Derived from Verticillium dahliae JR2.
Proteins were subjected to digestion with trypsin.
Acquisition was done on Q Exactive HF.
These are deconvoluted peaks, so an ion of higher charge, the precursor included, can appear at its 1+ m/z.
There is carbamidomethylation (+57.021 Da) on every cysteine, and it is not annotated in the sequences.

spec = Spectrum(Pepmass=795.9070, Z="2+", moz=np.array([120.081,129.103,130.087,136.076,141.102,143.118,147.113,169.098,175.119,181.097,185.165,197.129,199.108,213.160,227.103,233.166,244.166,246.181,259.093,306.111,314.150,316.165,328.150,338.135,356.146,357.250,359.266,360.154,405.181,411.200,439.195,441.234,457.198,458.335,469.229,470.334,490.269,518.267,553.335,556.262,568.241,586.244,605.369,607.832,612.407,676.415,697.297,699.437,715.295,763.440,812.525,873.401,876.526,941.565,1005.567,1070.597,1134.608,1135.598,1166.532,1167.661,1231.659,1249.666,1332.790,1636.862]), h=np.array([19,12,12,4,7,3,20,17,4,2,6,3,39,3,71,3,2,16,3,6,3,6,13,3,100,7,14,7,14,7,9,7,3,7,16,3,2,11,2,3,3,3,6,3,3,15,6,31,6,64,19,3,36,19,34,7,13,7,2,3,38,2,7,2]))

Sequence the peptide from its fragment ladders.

At charge 2+, a precursor m/z of 795.9070 gives a neutral mass of 1589.799 Da.

y series, read from the C-terminus, beginning at water plus a proton (19.018):
y1 147.113: +128.095 = K
y2 246.181: +99.068 = V
y3 359.266: +113.085 = L/I
y4 458.335: +99.069 = V
y5 605.369: +147.034 = M(+15.99)
y6 676.415: +71.046 = A
y7 763.440: +87.025 = S
y8 876.526: +113.086 = L/I
y9 1005.567: +129.041 = E
y10 1134.608: +129.041 = E
y11 1231.659: +97.051 = P
From the end of the y ladder to the whole peptide (MH+): 359.15 = an unread stretch

b series from the N-terminal end, starting value H+ (1.007):
b? 360.154: +359.147 = an unread stretch
b? 715.295: +355.141 = an unread stretch

So far the sequence reads [gap 359.147]PEELSAM(+15.99)VLVK, with masses in place of the unread parts. L stands for leucine or isoleucine, which have the same mass.

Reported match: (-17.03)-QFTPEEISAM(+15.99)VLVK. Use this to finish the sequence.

(-17.03)-QFT weighs 359.148, for the gap of 359.147.
Whole peptide: calculated 1589.801 Da, measured 1589.799.

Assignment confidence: 99%
Fragment assignments:
- 120.081: F immonium
- 129.103: y1-H2O
- 130.087: y1-NH3
- 147.113: y1
- 246.181: y2
- 306.111: int(SAM(+15.99))
- 328.150: int(TPE)
- 338.135: int(PEE-H2O)
- 356.146: int(PEE)
- 359.266: y3
- 360.154: b3
- 405.181: int(SAM(+15.99)V)
- 439.195: b4-H2O
- 458.335: y4
- 469.229: int(PEEI)
- 556.262: int(PEEIS)
- 568.241: b5-H2O
- 605.369: y5
- 612.407: y6-CH4SO
- 676.415: y6
- 699.437: y7-CH4SO
- 715.295: b6
- 763.440: y7
- 812.525: y8-CH4SO
- 876.526: y8
- 941.565: y9-CH4SO
- 1005.567: y9
- 1134.608: y10
- 1167.661: y11-CH4SO
- 1231.659: y11